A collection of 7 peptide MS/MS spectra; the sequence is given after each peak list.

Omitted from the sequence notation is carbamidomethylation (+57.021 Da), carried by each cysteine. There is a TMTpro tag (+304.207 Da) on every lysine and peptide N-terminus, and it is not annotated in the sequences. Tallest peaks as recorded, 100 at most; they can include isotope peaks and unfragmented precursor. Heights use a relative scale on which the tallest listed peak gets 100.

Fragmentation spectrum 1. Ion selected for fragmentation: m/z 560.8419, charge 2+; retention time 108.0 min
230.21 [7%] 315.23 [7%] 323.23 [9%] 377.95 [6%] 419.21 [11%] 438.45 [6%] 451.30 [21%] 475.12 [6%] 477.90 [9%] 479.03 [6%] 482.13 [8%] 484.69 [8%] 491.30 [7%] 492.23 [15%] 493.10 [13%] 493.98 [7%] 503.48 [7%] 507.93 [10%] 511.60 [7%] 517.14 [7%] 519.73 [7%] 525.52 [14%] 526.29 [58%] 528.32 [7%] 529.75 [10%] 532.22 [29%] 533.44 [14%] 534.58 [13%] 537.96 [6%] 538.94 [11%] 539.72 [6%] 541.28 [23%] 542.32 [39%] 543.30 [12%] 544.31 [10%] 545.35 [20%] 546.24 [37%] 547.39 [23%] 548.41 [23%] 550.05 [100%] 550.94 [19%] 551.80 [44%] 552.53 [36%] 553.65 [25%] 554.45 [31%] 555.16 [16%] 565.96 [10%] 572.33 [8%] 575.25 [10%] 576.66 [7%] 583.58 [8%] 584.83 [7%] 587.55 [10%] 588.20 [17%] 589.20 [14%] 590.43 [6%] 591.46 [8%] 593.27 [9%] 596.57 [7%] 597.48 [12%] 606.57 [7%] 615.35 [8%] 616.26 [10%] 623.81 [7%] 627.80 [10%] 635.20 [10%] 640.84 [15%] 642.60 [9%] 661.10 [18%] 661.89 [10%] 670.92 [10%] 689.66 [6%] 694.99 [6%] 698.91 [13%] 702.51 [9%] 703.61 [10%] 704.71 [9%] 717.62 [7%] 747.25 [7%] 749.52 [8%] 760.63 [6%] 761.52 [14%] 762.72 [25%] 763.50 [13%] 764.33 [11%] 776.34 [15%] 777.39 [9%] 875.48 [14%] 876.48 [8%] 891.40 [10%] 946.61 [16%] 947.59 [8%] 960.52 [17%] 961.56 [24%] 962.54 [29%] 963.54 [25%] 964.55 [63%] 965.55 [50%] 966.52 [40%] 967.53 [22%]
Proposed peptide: NLPFVAR
Match confidence: 90%
Mods: only the fixed ones
Matched intensity: 11%
Measured neutral mass: 1119.669 Da
Matched peaks: 419.21 is b1; 492.23 is y4; 532.22 is b2; 551.80 is prec-H2O++; 702.51 is y6; 776.34 is b4; 777.39 is b4 13C; 875.48 is b5; 876.48 is b5 13C; 946.61 is b6; 947.59 is b6 13C

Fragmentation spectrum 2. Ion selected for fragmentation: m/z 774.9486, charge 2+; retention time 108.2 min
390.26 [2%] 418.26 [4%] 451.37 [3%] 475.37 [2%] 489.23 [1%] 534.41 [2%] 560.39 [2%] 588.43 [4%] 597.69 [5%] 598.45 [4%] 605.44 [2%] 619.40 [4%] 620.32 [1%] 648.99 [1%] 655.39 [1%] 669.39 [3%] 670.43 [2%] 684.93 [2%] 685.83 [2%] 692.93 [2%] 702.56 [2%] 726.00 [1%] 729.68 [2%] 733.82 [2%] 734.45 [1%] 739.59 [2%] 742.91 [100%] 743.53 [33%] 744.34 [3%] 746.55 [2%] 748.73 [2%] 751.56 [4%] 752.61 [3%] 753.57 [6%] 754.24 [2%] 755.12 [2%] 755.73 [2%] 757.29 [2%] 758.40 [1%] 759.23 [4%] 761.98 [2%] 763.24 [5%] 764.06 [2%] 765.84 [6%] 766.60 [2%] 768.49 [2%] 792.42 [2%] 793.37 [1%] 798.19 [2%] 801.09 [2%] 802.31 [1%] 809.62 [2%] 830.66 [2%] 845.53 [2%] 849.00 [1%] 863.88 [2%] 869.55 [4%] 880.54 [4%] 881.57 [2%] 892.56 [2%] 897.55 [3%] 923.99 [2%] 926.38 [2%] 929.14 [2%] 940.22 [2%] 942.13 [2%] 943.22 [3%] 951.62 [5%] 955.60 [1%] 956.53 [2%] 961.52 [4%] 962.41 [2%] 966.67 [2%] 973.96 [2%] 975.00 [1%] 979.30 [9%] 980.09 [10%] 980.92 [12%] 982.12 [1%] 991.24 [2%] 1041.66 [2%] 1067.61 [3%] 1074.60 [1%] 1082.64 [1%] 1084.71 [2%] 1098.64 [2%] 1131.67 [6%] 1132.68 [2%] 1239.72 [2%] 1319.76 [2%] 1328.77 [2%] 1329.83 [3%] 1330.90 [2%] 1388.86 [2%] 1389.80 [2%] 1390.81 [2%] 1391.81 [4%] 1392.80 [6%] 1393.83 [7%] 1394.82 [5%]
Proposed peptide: LGIYEAM(ox)K
Match confidence: 90%
Mods: oxidation on M7
Matched intensity: 12%
Measured neutral mass: 1547.883 Da
Matched peaks: 418.26 is b1; 451.37 is y1; 475.37 is b2; 588.43 is b3; 669.39 is y3; 670.43 is y3 13C; 751.56 is b4; 880.54 is b5; 881.57 is b5 13C; 951.62 is b6; 961.52 is y5; 962.41 is y5 13C; 1131.67 is y7; 1132.68 is y7 13C

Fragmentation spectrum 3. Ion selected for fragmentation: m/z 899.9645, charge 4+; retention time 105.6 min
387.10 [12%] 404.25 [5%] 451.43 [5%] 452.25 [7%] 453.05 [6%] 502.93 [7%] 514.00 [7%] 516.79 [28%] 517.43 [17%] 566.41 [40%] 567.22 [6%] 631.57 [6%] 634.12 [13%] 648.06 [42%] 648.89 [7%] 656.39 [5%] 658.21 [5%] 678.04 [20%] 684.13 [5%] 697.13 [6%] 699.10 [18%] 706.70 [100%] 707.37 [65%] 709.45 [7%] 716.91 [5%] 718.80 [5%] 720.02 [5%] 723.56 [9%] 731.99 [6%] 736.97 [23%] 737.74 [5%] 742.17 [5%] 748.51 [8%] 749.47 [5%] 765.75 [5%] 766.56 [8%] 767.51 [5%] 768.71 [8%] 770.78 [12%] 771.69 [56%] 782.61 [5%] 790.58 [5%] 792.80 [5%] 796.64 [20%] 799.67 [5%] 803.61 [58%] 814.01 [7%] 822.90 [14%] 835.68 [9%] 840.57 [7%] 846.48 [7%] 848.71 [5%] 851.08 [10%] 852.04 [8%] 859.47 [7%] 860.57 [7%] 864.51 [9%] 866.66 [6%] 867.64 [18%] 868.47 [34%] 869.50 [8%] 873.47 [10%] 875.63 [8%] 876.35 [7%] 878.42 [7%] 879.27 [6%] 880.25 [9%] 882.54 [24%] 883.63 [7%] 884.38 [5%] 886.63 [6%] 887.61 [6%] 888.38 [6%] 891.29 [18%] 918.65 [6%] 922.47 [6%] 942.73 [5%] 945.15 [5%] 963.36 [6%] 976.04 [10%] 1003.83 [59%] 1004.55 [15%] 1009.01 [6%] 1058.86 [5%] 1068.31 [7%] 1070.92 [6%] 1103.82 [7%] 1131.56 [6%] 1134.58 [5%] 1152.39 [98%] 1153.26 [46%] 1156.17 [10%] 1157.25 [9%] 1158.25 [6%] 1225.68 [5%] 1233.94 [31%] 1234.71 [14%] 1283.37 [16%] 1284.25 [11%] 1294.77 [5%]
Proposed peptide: VSFQHEVYPAEPATGPAAPSQELEERPLSR
Match confidence: 90%
Mods: only the fixed ones
Matched intensity: 32%
Measured neutral mass: 3595.829 Da
Matched peaks: 404.25 is b1; 516.79 is b6++; 566.41 is b7++; 648.06 is b8++; 766.56 is b4; 767.51 is b4 13C; 768.71 is y22+++; 796.64 is b11++; 822.90 is y23+++; 840.57 is y15++; 868.47 is y7-H2O or y16++; 1003.83 is y19++; 1004.55 is a6; 1131.56 is b7; 1152.39 is y22++; 1233.94 is y23++; 1283.37 is y24++; 1294.77 is b8

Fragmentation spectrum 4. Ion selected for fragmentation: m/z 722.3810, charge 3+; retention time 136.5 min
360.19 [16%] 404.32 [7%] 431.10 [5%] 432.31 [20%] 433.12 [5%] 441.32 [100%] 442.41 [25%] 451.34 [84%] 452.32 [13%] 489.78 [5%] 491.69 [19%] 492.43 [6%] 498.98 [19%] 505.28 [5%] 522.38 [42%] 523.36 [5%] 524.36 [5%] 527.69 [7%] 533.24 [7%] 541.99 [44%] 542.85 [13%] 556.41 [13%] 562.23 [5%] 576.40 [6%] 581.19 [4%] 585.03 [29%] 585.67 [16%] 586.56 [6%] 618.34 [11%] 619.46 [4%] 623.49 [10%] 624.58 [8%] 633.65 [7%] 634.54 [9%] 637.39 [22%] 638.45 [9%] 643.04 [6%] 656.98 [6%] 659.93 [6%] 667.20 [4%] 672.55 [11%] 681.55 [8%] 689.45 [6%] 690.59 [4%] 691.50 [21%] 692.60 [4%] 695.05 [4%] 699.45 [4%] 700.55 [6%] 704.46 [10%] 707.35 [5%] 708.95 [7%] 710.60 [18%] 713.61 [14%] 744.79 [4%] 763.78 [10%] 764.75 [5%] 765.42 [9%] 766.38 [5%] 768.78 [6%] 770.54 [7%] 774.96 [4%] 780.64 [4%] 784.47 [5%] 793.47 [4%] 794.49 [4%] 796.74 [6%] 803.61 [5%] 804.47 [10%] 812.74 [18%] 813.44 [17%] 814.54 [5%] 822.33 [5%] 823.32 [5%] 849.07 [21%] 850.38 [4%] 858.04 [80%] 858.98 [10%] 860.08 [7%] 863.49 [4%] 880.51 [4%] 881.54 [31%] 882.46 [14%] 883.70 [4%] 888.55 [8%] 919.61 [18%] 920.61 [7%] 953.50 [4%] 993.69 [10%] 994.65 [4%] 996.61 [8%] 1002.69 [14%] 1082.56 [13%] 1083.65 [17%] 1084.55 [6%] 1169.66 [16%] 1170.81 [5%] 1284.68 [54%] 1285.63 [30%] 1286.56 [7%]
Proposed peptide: VTIADDYSDPFDAK
Match confidence: 99%
Mods: only the fixed ones
Matched intensity: 59%
Measured neutral mass: 2164.121 Da
Matched peaks: 404.32 is b1; 441.32 is y5++; 451.34 is y1; 452.32 is y1 13C; 498.98 is y6++; 522.38 is y2; 523.36 is y2 13C; 541.99 is b7++; 585.67 is b8++; 618.34 is b3; 637.39 is y3; 638.45 is y3 13C; 681.55 is y9++; 689.45 is b4; 691.50 is b10++; 784.47 is y4; 804.47 is b5; 813.44 is b12-H2O++; 849.07 is b13-H2O++; 858.04 is b13++; 863.49 is y5-H2O; 881.54 is y5; 882.46 is y5 13C; 919.61 is b6; 920.61 is b6 13C; 996.61 is y6; 1082.56 is b7; 1083.65 is y7; 1084.55 is y7 13C; 1169.66 is b8; 1170.81 is b8 13C; 1284.68 is b9; 1285.63 is b9 13C

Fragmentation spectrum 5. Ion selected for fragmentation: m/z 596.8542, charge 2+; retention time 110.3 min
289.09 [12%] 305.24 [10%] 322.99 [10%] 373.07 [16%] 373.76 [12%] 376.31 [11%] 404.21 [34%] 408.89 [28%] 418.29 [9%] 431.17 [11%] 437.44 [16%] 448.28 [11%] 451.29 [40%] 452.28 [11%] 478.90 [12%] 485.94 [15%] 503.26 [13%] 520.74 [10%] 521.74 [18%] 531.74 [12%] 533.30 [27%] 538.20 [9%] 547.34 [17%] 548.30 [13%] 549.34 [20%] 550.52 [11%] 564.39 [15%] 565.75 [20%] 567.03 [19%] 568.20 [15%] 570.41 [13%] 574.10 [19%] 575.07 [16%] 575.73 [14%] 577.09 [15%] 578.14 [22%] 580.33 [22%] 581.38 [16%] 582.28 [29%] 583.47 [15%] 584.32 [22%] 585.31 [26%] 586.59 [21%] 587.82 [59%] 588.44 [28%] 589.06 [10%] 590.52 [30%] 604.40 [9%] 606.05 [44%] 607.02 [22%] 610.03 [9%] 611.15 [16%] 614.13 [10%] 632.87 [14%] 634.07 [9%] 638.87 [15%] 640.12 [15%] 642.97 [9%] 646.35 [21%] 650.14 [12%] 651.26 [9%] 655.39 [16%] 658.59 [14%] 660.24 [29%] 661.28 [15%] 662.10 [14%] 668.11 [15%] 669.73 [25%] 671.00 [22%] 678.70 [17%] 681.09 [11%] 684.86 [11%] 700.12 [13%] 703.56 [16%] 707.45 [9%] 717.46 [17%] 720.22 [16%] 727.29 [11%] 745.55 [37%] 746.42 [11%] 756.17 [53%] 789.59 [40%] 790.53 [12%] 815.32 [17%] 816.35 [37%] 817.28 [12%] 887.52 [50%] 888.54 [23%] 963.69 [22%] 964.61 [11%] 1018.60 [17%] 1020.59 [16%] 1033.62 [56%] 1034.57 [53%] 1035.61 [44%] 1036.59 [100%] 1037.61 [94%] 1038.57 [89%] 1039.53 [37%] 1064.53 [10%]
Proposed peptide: VEIVAAMR
Match confidence: 99%
Mods: only the fixed ones
Matched intensity: 21%
Measured neutral mass: 1191.694 Da
Matched peaks: 376.31 is a1; 404.21 is b1; 448.28 is y4; 533.30 is b2; 547.34 is y5; 587.82 is prec-H2O++; 646.35 is b3; 660.24 is y6; 661.28 is y6 13C; 745.55 is b4; 746.42 is b4 13C; 789.59 is y7; 790.53 is y7 13C; 816.35 is b5; 817.28 is b5 13C; 887.52 is b6; 888.54 is b6 13C; 1018.60 is b7

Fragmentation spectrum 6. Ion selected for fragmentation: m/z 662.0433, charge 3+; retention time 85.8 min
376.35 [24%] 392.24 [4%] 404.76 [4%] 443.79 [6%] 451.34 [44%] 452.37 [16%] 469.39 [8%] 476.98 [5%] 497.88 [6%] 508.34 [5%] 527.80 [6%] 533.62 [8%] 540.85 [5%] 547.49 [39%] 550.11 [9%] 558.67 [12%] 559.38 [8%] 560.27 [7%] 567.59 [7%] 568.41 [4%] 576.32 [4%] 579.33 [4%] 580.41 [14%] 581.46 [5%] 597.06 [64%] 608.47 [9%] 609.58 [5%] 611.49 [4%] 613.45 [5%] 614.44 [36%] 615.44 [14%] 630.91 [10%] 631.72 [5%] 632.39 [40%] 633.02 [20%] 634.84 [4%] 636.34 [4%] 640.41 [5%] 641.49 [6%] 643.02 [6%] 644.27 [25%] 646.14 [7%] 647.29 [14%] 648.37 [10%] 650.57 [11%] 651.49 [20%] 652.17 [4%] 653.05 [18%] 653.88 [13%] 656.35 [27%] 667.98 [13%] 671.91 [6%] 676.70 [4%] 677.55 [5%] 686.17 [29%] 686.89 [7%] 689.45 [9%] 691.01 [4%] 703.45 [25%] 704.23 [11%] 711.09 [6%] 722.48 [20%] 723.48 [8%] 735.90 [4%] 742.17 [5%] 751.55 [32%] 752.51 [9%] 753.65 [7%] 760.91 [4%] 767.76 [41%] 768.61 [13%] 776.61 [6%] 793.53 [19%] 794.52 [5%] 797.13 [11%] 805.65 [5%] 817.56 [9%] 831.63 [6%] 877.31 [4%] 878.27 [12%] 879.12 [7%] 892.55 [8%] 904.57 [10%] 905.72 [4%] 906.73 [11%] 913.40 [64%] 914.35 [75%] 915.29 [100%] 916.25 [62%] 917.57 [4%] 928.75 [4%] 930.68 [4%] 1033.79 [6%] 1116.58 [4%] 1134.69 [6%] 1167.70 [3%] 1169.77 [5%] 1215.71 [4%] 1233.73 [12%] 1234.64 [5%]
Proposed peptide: SPSLQSETVHYK
Match confidence: 99%
Mods: only the fixed ones
Matched intensity: 26%
Measured neutral mass: 1983.108 Da
Matched peaks: 376.35 is y3++; 392.24 is b1; 451.34 is y1; 452.37 is y1 13C; 540.85 is y6++; 576.32 is b3; 608.47 is b9-H2O++; 614.44 is y2; 615.44 is y2 13C; 656.35 is prec-H2O+++; 686.17 is b10++; 689.45 is b4; 751.55 is y3; 752.51 is y3 13C; 767.76 is b11++; 797.13 is y11++; 817.56 is b5; 904.57 is b6; 905.72 is b6 13C; 1134.69 is b8; 1167.70 is y7; 1233.73 is b9; 1234.64 is b9 13C

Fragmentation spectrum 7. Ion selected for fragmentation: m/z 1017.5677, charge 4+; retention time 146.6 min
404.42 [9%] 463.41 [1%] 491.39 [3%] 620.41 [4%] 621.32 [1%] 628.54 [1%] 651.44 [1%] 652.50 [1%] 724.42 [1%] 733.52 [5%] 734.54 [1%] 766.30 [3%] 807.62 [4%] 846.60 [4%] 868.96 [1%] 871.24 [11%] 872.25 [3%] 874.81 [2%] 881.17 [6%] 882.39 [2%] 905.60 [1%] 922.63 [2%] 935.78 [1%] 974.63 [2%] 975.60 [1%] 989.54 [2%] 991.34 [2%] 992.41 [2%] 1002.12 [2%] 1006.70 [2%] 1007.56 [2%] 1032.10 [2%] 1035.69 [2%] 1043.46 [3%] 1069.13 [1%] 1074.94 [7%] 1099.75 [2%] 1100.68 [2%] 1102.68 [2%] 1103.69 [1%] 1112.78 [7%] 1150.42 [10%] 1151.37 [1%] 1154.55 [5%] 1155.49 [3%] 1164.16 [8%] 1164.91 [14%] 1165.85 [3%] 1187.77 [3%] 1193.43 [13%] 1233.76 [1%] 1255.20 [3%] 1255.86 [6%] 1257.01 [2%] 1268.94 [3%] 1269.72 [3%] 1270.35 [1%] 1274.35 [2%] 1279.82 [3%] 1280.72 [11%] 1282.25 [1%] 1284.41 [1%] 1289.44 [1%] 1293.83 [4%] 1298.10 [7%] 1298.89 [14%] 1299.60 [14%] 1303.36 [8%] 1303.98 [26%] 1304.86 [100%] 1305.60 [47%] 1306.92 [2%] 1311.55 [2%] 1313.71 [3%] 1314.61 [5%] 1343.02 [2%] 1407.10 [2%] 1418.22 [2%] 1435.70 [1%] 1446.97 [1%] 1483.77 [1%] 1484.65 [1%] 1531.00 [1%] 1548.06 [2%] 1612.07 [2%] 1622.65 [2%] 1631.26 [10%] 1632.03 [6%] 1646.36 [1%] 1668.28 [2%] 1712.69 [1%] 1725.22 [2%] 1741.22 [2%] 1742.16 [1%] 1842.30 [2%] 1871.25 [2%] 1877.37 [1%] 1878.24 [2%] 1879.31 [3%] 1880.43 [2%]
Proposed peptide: WELLQQMNVGTRPINLEPIFQGYIDSLKR
Match confidence: 99%
Mods: only the fixed ones
Matched intensity: 24%
Measured neutral mass: 4066.242 Da
Matched peaks: 404.42 is y4++; 491.39 is b1; 620.41 is b2; 621.32 is b2 13C; 733.52 is b3; 734.54 is b3 13C; 766.30 is y10++; 807.62 is y4; 846.60 is b4; 871.24 is y12++; 874.81 is y20+++; 881.17 is b12++; 922.63 is y5; 974.63 is b5; 975.60 is b5 13C; 992.41 is y14++; 1043.46 is b15++; 1150.42 is y27+++; 1154.55 is y17++; 1164.16 is b17++; 1193.43 is y28+++; 1255.86 is y8; 1257.01 is y8 13C; 1631.26 is b25++

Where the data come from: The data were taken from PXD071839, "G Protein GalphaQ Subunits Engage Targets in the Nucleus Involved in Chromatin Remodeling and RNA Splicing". The sample derives from Homo sapiens. Recorded for this sample: strain: HEK293A; material: cells; extract: streptavidin pulldown of biotinylated proteins; multiplexed conditions: Galphaq(Q209L)-TurboID, Galphaq(wild type)-TurboID, TurboID-CaaX control. The protease here was trypsin. For these measurements the instrument was Orbitrap Fusion and fragmentation was done by CID. MS2 resolution: low (0.5 m/z tolerance).